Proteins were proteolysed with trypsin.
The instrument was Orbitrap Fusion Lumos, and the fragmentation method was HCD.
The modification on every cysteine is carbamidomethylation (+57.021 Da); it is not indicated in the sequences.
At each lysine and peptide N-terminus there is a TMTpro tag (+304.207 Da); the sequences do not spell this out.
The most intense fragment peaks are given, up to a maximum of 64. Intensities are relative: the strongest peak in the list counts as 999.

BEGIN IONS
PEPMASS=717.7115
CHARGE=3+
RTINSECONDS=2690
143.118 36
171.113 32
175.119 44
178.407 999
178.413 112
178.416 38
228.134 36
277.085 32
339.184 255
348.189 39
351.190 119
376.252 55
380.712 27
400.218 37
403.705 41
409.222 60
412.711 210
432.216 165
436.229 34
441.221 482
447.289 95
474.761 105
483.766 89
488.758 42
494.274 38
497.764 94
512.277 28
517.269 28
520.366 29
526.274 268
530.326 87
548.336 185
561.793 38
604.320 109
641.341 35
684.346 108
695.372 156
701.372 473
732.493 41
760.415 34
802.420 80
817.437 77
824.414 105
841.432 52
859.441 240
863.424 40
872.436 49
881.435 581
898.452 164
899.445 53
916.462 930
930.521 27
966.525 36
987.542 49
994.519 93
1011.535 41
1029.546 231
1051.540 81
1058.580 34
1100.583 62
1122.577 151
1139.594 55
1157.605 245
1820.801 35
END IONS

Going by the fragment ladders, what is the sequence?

Neutral precursor mass: 2150.113 Da, from m/z 717.7115 at charge 3+.

Here is the y series, read from the C-terminus and starting from water plus a proton (19.018):
y1 175.119: +156.101 = R
y3 436.229: +261.110 = a gap (could be F + N, in either order)
y5 604.320: +168.091 = a gap (could be A + P, in either order)
y6 701.372: +97.052 = P
y7 802.420: +101.048 = T
y8 859.441: +57.021 = G
y9 916.462: +57.021 = G
y10 1029.546: +113.084 = L/I
y11 1100.583: +71.037 = A
y12 1157.605: +57.022 = G
Delta mass, final y ion to intact peptide (MH+): 993.51 = residues left unassigned

Series: b; read from: N-terminus; start: a proton (1.007):
b1 376.252: +375.245 = A with the terminal +304.21
b2 447.289: +71.037 = A
b3 548.336: +101.047 = T
b4 695.372: +147.036 = M(+15.99)
b5 824.414: +129.042 = E
b6 881.435: +57.021 = G
b7 994.519: +113.084 = L/I
b8 1051.540: +57.021 = G
b9 1122.577: +71.037 = A

Combined: AATM[Oxidation]EGLGALGGTP{168.091}{261.110}R. These steps give only the mass of each gap. Leu and Ile weigh the same, so both are written L.

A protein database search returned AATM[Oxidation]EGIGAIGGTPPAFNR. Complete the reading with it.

- PA: calculated 168.090, observed 168.091
- FN: calculated 261.111, observed 261.110
The whole peptide comes to 2150.111 Da, against 2150.113 measured.

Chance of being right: 0.99
Marked peaks: y1 175.119, y3 436.229, y5 604.320, y6 701.372, y6++ 351.190, y7 802.420, y8 859.441, y9 916.462, y10 1029.546, y11 1100.583, y12 1157.605, b1 376.252, b2 447.289, b3 548.336, b4 695.372, b5 824.414, b6 881.435, b7 994.519, b8 1051.540, b9 1122.577, y6-NH3 684.346, y8-H2O 841.432, y9-H2O 898.452, y10-H2O 1011.535, y12-H2O 1139.594, b3-H2O 530.326, b5-CH4SO 760.415, b6-CH4SO 817.437, b6-H2O 863.424, b7-CH4SO 930.521, b8-CH4SO 987.542, b9-CH4SO 1058.580, a7 966.525, internal GI-CO 143.118, internal GI 171.113, internal GIG 228.134, internal M[Oxidation]E 277.085